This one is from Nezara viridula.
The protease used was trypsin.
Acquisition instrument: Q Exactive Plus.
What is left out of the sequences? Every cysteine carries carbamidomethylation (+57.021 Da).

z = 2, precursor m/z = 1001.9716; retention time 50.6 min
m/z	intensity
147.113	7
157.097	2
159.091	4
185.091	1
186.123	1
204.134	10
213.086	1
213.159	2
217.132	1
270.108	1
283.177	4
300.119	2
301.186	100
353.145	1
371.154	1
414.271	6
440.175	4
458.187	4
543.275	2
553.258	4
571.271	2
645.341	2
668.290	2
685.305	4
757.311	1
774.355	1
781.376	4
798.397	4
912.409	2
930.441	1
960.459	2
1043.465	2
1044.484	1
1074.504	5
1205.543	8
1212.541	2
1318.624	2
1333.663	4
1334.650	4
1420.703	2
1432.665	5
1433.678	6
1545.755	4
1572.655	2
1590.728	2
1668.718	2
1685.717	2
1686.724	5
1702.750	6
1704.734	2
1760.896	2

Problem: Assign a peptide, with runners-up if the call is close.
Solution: SPDGTLNLMNWECAIPGK
Conf.: 99%

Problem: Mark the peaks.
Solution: y3+ = 301.19, y2+ = 204.13, y10+ = 1205.54, y1+ = 147.11, y4+ = 414.27, b15+ = 1702.75, y12+ isotope = 1433.68, y9+ = 1074.50, y12+ = 1432.67, b6-H2O+ = 553.26, b5+ = 458.19, y13+ = 1545.76, imm. W = 159.09, y3-H2O+ = 283.18, b8-NH3+ = 781.38, b8+ = 798.40, b5-H2O+ = 440.18, b14-NH3+ = 1572.66, b7-NH3+ = 668.29, b15-NH3+ = 1685.72, y6+ = 645.34, y11+ = 1318.62, b3+ = 300.12, b6+ = 571.27, b9-NH3+ = 912.41, y8+ = 960.46, a6+ = 543.28, b11-NH3+ = 1212.54, a2+ = 157.10, int PDGT = 371.15, b2+ = 185.09, int PD = 213.09, y2-H2O+ = 186.12, int PDG = 270.11